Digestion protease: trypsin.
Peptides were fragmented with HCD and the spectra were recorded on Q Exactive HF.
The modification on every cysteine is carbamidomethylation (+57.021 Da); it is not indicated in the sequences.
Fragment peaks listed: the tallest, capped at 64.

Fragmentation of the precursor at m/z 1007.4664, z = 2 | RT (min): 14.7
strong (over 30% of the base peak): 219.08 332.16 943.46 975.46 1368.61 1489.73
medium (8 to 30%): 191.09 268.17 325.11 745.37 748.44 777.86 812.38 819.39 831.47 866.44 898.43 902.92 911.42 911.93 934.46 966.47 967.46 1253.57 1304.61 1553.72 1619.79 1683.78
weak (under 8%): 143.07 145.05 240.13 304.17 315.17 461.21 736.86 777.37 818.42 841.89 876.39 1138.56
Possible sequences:
#1 M[Oxidation]ALEGKDDNEM[Oxidation]GTTSVRK (good, 90%)
Mods: oxidation on M1 and oxidation on M11
Molecular formula: C79H136N24O33S2
Order not fixed by the main ion series: M1-A2, G5-K6, N9-M11, G12-K18
Marked peaks: 748.44 [y7] | 1138.56 [y10] | 1253.57 [y11] | 1368.61 [y12] | 1553.72 [y14] | 777.37 [y14²⁺] | 841.89 [y15²⁺] | 898.43 [y16²⁺] | 219.08 [b2] | 332.16 [b3] | 461.21 [b4] | 876.39 [b8] | 831.47 [y8-CH4SO] | 1304.61 [y12-CH4SO] | 1489.73 [y14-CH4SO] | 745.37 [y14-CH4SO²⁺] | 268.17 [b3-CH4SO] | 812.38 [b8-CH4SO] | 191.09 [a2] | 304.17 [a3] | 975.46 [prec-CH4SO²⁺] | 315.17 [internal-EGK]